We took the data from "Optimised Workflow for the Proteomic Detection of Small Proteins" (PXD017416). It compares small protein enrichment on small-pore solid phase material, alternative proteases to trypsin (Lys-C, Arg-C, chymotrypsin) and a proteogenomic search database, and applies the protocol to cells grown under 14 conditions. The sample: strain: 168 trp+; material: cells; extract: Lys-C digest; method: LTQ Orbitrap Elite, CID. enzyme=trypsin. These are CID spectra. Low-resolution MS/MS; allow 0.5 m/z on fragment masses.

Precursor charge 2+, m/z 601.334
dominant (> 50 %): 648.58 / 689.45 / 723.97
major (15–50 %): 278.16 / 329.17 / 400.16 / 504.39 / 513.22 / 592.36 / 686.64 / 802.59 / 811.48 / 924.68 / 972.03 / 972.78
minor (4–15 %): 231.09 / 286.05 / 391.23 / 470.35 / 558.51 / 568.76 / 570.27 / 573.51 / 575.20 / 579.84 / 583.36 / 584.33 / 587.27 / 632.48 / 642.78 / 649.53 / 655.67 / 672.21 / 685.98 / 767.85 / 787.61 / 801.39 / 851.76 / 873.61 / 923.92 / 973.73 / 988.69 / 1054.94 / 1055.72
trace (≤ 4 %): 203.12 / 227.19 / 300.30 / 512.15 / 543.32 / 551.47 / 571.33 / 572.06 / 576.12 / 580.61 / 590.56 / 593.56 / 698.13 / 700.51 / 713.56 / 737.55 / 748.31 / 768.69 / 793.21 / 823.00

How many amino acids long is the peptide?
11 amino acid residues.

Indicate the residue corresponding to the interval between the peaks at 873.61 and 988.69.
The gap amounts to 115.08; the matching residue is aspartate (D) at residue mass 115.03.

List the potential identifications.
[+43.0058]-GLDALGQLLMK
Confidence in the match: very likely
Close rivals: none found

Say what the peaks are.
- y2+ +MK, 278.16
- y3+ +L, 391.23
- y4+ +L, 504.39
- y5+ +Q, 632.48
- y6+ +G, 689.45
- y7+ +L, 802.59
- y8+ +A, 873.61
- y9+ +D, 988.69
- y10++ +L, 551.47
- b3+ +[+43.0058]-GLD, 329.17
- b4+ +A, 400.16
- b5+ +L, 513.22
- b6+ +G, 570.27
- b8+ +QL, 811.48
- b9+ +L, 924.68
- b10+ +M, 1055.72
- precursor-H2O++, 592.36
- b6+ iso1, 571.33

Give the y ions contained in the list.
y2, y3, y4, y5, y6, y7, y8, y9 and y10.

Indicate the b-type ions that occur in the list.
b3, b4, b5, b6, b8, b9 and b10.